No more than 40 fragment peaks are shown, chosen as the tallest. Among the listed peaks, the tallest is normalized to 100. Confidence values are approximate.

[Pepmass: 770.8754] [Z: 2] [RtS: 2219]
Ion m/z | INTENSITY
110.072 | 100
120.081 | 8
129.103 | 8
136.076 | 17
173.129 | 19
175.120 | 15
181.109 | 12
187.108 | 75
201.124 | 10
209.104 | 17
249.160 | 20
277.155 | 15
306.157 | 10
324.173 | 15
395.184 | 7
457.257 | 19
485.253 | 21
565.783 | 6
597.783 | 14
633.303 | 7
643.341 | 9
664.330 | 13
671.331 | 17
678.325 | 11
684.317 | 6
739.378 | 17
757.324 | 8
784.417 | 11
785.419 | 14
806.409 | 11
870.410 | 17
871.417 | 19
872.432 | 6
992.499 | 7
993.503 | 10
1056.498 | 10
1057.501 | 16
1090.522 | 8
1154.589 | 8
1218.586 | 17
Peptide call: YLAHWLSM[Oxidation]AQHPA, 0.85
Formula: C71H101N19O18S
Precursor mass error: +4.5 ppm
Backbone bonds with an ion: 5 of 12
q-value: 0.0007
Protein: Phosphoenolpyruvate carboxykinase, cytosolic [GTP] (PCK1, P35558)
Taxon: Homo sapiens
Neutral mass: 1539.736 Da
Cleavage: one end was not made by the enzyme
Stretches of unproven order: Y1-L2, A3-H4, S7-H11, P12-A13
Marked peaks: 110.072 [imm. H] | 136.076 [imm. Y] | 173.129 [LS-CO internal] | 181.109 [AH-CO internal] | 187.108 [y2] | 201.124 [LS internal] | 209.104 [AH internal] | 249.160 [a2] | 277.155 [b2] | 306.157 [y3-H2O] | 395.184 [AHW internal] | 457.257 [a4] | 485.253 [b4] | 643.341 [a5] | 671.331 [b5] | 757.324 [y7] | 784.417 [b6] | 870.410 [y8] | 871.417 [y8+i] | 992.499 [y9-CH4SO] | 1056.498 [y9]

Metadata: Organism: Homo sapiens. Proteins were proteolysed with trypsin. How were the spectra acquired? On Q Exactive, using HCD.